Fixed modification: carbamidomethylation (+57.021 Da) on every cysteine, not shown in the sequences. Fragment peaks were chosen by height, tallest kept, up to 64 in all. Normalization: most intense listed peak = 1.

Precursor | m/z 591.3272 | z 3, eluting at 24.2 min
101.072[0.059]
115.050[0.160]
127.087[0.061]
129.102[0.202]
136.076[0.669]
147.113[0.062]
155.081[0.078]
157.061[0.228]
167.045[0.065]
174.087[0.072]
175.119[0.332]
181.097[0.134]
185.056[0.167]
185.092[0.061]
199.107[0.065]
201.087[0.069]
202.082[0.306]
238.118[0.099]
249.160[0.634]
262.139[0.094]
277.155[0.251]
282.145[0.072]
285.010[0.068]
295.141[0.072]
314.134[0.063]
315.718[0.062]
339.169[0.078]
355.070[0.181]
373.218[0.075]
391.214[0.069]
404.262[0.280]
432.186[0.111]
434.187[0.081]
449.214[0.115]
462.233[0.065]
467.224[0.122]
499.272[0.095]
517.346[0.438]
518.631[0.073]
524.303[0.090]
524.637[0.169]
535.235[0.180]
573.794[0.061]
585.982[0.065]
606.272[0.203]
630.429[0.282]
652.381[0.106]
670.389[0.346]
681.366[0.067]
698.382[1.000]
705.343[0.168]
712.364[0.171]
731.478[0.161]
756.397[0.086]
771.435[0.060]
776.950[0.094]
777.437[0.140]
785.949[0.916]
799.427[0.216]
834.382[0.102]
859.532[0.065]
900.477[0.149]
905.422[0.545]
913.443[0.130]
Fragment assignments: 175.119 y1 | 404.262 y3 | 517.346 y4 | 630.429 y5 | 315.718 y5++ | 731.478 y6 | 859.532 y7 | 785.949 y13++ | 524.303 y13+++ | 202.082 b2 | 913.443 b8 | 799.427 b14++ | 776.950 y13-H2O++ | 777.437 y13-NH3++ | 185.056 b2-NH3 | 174.087 a2 | 712.364 internal PLRTED | 101.072 imm Q | 524.637 y13+++ isotope
Candidate sequences:
- SNPLRTEDQTLITKR	0.99
Modifications: none
Theoretical neutral mass: 1770.9588 Da
Precursor error: +0.5 ppm
Intensity explained: 36%
Bond coverage: 7 of 14
Observed mass: 1770.960 Da
Residues whose order the peaks leave open: S1-N2, P3-D8, T13-K14

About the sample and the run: Source species: Homo sapiens. Conditions of this sample: material: peripheral blood mononuclear cells; treatment: inflammatory stimulation plus dexamethasone; extract: nuclear proteins; method: Q Exactive LC-MS/MS. Proteins were cut into peptides with trypsin. Fragmentation used: HCD.